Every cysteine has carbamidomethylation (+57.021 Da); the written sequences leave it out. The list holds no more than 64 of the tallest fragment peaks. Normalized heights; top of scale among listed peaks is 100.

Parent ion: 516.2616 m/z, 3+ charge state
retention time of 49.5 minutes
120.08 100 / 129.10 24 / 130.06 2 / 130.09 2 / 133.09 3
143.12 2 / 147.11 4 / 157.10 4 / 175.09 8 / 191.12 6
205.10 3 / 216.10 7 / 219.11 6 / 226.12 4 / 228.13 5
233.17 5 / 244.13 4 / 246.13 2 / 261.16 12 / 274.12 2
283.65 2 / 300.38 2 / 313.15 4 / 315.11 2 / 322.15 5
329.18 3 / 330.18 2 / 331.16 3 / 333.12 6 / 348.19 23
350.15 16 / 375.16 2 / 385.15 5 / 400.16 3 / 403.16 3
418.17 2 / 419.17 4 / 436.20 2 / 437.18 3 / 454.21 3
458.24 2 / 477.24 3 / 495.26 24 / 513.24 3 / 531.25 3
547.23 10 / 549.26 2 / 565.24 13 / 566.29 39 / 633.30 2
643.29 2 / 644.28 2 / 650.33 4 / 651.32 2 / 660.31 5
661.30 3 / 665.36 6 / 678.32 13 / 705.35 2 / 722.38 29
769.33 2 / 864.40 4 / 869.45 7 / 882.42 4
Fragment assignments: 120.08 (Imm-F) | 129.10 (y1-H2O) | 130.09 (y1-NH3) | 147.11 (y1) | 157.10 (int GV) | 191.12 (int AF-CO) | 205.10 (int FG) | 216.10 (int SQ) | 219.11 (int AF) | 228.13 (int GVA) | 244.13 (y2-NH3) | 261.16 (y2) | 283.65 (y5^2) | 322.15 (a2) | 329.18 (int SQI) | 330.18 (y3-H2O) | 331.16 (y3-NH3) | 348.19 (y3) | 350.15 (b2) | 419.17 (b3-H2O) | 437.18 (b3) | 477.24 (y4-H2O) | 495.26 (y4) | 547.23 (b4-H2O) | 549.26 (y5-NH3) | 565.24 (b4) | 566.29 (y5) | 650.33 (a5) | 660.31 (b5-H2O) | 661.30 (b5-NH3) | 665.36 (y6) | 678.32 (b5) | 705.35 (y7-NH3) | 722.38 (y7) | 864.40 (b7-H2O) | 869.45 (y8) | 882.42 (b7)
Ranked matches: {"FW[Oxidation]SQIFGVAFSNK": "medium"}

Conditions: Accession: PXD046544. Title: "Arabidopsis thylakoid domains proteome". The sample was prepared from Arabidopsis thaliana. Recorded for this sample: strain: Col-0; genotype: wild type; material: thylakoid grana fraction. The proteins were cleaved with trypsin. For these measurements the instrument was Q Exactive and fragmentation was done by HCD.